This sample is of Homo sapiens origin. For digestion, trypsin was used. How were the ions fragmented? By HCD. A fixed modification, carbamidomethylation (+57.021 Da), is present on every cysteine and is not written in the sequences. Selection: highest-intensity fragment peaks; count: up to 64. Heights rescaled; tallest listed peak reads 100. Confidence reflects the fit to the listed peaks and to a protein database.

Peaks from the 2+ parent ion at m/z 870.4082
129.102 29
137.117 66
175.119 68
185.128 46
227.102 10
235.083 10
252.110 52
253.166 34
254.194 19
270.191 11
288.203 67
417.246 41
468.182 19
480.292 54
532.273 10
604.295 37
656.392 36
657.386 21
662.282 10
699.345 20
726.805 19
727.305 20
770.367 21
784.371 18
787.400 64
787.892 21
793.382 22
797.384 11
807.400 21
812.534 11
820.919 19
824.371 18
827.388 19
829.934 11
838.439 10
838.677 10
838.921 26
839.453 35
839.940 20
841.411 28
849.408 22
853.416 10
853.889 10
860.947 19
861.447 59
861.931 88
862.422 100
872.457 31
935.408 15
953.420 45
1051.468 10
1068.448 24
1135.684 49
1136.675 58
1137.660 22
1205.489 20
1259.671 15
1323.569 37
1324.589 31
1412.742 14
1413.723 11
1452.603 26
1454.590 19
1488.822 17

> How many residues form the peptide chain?
It has 13 residues.

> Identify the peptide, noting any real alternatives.
LRQHHDEYEDEIR
Conf.: 99%

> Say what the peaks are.
175.12 → y1
253.17 → b2-NH3
270.19 → b2
288.20 → y2
417.25 → y3
532.27 → y4
662.28 → b10 2+
726.81 → b11 2+
727.31 → y11-NH3 2+
770.37 → b6-NH3
787.40 → b6
824.37 → y6
935.41 → y7-H2O
953.42 → y7
1068.45 → y8
1205.49 → y9
1323.57 → b10
1452.60 → b11

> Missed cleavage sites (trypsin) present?
Cleavage did not occur after R2; the total is 1.

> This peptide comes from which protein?
Carboxypeptidase D (CPD, O75976), residues 1337 to 1349.

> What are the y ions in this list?
y1, y2, y3, y4, y6, y7, y8 and y9.